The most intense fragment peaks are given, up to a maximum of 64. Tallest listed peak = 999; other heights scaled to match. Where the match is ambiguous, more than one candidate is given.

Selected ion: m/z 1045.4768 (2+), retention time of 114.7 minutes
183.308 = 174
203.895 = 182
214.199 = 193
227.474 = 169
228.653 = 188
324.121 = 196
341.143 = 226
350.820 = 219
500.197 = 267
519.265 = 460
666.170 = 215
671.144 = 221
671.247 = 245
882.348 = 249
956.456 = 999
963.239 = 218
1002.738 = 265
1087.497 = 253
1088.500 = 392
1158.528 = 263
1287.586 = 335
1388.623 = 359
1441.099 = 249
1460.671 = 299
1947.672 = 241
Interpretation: SAEETIATEAMPQPDASWR (probable)
Modified residues: none; Chemical formula: C88H136N24O33S; Mass error: -1.5 ppm; Explained intensity: 45%; Bonds covered: 6 of 18; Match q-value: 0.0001; Source protein: Valine--tRNA ligase (valS, Q8KC74); Protein positions: 725-743; Organism: Chlorobaculum tepidum; Residues the ladder does not order: S1-A7, P12-D15, A16-R19
Assigned peaks:
- y8, 956.456
- y4, 519.265
- y12, 1388.623
- y11, 1287.586
- b5-H2O, 500.197
- y10, 1158.528
- y9, 1087.497
- internal QPD, 341.143

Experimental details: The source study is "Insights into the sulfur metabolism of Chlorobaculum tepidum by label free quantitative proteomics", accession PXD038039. Taxonomy: Chlorobaculum tepidum TLS. Conditions of this sample: material: whole cell lysate; time: 40 hours post incubation. The digesting enzyme was trypsin. Fragmentation = HCD.